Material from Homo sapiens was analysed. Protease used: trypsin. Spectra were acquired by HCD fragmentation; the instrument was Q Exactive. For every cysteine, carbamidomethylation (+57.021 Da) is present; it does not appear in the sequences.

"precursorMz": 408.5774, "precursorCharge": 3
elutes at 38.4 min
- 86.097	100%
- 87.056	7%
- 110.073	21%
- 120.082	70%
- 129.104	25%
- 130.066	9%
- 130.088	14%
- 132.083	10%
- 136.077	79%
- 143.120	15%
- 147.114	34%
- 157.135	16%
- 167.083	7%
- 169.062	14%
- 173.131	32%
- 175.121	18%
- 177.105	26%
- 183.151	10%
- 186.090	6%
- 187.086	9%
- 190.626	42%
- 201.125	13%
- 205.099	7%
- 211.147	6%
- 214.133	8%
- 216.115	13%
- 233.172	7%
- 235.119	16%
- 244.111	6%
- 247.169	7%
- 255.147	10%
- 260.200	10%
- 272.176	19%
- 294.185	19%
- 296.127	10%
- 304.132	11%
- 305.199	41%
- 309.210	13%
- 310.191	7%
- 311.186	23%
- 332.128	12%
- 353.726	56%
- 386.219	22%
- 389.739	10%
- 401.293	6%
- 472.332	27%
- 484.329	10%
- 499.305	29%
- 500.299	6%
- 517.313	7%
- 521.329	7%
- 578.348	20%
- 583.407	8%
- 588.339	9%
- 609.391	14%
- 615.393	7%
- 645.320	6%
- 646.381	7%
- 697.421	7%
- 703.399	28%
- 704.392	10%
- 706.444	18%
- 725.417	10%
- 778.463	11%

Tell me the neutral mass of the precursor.
Computed: 1222.710 Da. Method: (m/z − 1.00728) × 3.

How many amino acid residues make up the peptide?
A total of 11 residues.

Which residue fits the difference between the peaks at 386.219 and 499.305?
Delta = 113.086; match: leucine or isoleucine (L/I) (residue mass 113.084).

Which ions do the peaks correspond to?
ion	m/z
imm(L/I)	86.10
imm(N)	87.06
imm(F)	120.08
y1	175.12
b2	214.13
y2-NH3	255.15
y2	272.18
b3	311.19
y3	386.22
y4	499.31
b5	521.33
b6	578.35
y5	646.38
a7	697.42
y6	703.40
b7	725.42

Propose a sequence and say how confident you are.
GRPPLGFLNPR 99%